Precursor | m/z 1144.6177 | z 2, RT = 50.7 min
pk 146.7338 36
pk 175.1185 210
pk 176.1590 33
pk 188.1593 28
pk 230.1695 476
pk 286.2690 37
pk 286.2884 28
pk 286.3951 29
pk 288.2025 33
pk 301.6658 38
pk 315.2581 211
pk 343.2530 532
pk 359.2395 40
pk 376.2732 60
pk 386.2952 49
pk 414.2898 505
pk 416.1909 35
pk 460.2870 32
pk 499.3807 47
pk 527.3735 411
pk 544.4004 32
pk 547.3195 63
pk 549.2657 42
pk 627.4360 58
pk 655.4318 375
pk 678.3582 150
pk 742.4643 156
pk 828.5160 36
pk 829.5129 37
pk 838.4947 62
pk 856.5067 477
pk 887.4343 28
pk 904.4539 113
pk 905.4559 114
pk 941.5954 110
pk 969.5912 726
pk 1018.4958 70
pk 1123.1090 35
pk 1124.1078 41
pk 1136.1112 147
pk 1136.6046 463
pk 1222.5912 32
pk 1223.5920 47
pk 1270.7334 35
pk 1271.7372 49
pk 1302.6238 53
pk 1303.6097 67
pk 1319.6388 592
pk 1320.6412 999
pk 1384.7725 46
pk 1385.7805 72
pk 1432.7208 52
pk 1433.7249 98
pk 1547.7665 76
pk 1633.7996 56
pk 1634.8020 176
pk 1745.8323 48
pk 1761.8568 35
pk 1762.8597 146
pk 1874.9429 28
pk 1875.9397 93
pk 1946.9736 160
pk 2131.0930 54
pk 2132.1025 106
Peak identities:
175.1185: y1
288.2025: y2
359.2395: y3
460.2870: y4
547.3195: y5
678.3582: y6
904.4539: y8
1018.4958: y9
1222.5912: y11
1319.6388: y12
1432.7208: y13
1633.7996: y15
1761.8568: y16
1874.9429: y17
343.2530: b1
414.2898: b2
527.3735: b3
655.4318: b4
742.4643: b5
856.5067: b6
969.5912: b7
1270.7334: b10
1384.7725: b11
887.4343: y8-NH3
1302.6238: y12-NH3
838.4947: b6-H2O
315.2581: a1
386.2952: a2
499.3807: a3
627.4360: a4
828.5160: a6
941.5954: a7
1136.1112: precursor-NH3 2+
416.1909: int. PGFN
230.1695: whole tag
829.5129: a6 isotope
905.4559: y8 isotope
1223.5920: y11 isotope
1271.7372: b10 isotope
1385.7805: b11 isotope
Peptide: [+229.1629]-IALQSNIPGFNPEMSTALR (confident)
Modified residues: a TMT 6/10/11-plex tag on the N-terminus; Molecular formula: C98[13C]4H167N26[15N]O30S; Precursor mass error: +0.5 ppm; Explained intensity: 69%; Cleavages seen: 16 of 18; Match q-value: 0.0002; Measured neutral mass: 2287.221 Da; Stretches of unproven order: G9-F10, P12-E13

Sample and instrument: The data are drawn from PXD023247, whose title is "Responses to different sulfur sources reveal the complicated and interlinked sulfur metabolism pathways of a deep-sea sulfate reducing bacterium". In terms of species, the sample is from Oceanidesulfovibrio marinus. Sample details: run type: fraction series; strain: CS1; material: cells. The proteins were cleaved with trypsin. Spectra were acquired by HCD fragmentation; the instrument was Q Exactive Plus.